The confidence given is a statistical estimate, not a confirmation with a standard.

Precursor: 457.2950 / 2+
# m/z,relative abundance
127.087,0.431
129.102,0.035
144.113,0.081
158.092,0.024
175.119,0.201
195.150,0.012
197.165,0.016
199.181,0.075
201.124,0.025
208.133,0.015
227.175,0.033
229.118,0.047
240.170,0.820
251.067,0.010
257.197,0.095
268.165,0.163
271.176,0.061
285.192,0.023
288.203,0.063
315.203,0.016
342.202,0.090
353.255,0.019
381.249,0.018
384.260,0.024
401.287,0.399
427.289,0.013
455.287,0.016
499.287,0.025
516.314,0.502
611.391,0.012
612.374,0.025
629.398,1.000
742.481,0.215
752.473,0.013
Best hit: K[Carbamyl]LLDLLR (confidence 0.85) / [Carbamyl]-KLLDLLR (confidence 0.05)
The peaks do not settle the modification site.
Modified residues: carbamylation on K1
Monoisotopic mass: 912.5757 Da
Mass error: -0.2 ppm
Share of listed intensity explained: 70%
Bond coverage: 6 of 6
Neutral mass: 912.575 Da
Labelled peaks, assuming the first:
144.11 → a1
158.09 → y1-17
175.12 → y1
199.18 → int(LL-28)
201.12 → int(LD-28)
227.18 → int(LL)
229.12 → int(LD)
257.20 → a2
268.17 → b2-17
271.18 → y2-17
285.19 → b2
288.20 → y2
315.20 → y5(2+)
342.20 → int(LLD)
381.25 → b3-17
384.26 → y3-17
401.29 → y3
455.29 → int(LLDL)
499.29 → y4-17
516.31 → y4
611.39 → y5-18
612.37 → y5-17
629.40 → y5
742.48 → y6

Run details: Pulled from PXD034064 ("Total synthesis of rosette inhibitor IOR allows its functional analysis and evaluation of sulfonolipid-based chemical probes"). Protease used: trypsin.